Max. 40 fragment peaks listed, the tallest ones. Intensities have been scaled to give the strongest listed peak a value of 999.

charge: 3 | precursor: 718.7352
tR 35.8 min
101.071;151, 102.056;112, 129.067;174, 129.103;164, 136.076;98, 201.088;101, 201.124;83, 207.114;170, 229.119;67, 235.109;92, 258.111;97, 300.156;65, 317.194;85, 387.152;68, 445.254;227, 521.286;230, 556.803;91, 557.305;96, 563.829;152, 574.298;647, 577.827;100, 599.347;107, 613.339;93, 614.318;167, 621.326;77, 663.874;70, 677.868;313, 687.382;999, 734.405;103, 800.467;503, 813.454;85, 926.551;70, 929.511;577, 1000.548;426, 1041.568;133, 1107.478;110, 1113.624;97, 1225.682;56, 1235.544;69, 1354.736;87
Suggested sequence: GAEEKVKALDIAEILEQARA (99%)
Molecular formula: C93H160N26O32
Theoretical neutral mass: 2153.1692 Da
Bond coverage: 13 of 19
Protein match: CoB--CoM heterodisulfide reductase iron-sulfur subunit D (DEACI_0461, A0A8S0WE39)
Organism: Acididesulfobacillus acetoxydans
Neutral mass: 2153.184 Da
Order taken from the database: G1-A2, K5-V6, K7-A8, L9-D10, A18-A20
Peak annotations: y3 = 317.19 | y4 = 445.25 | y5 = 574.30 | y6 = 687.38 | y7 = 800.47 | y8 = 929.51 | y9 = 1000.55 | y10 = 1113.62 | b2 = 129.07 | b3 = 258.11 | b4 = 387.15 | b6 = 614.32 | b8 = 813.45 | b10 = 1041.57 | b10++ = 521.29 | b11++ = 577.83 | b12 = 1225.68 | b12++ = 613.34 | b13 = 1354.74 | b13++ = 677.87 | b14++ = 734.41 | a2 = 101.07 | int(AE) = 201.09 | int(LD-CO) = 201.12 | int(LD) = 229.12 | int(ALD) = 300.16 | immonium E = 102.06

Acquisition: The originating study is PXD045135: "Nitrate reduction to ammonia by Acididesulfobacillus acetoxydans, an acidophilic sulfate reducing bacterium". In terms of species, the sample is from Acididesulfobacillus acetoxydans. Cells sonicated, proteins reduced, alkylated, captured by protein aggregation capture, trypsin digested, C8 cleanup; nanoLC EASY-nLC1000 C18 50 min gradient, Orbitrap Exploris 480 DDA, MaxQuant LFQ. Sample details: strain: DSM 29876; material: cells; medium: anoxic basal medium with glycerol and yeast extract; time: mid-exponential phase; treatment: sulfate as electron acceptor (20 mM sulfate). The protein sample was treated with trypsin for digestion. The mass spectrometer used was Orbitrap Exploris 480, with HCD as the fragmentation method.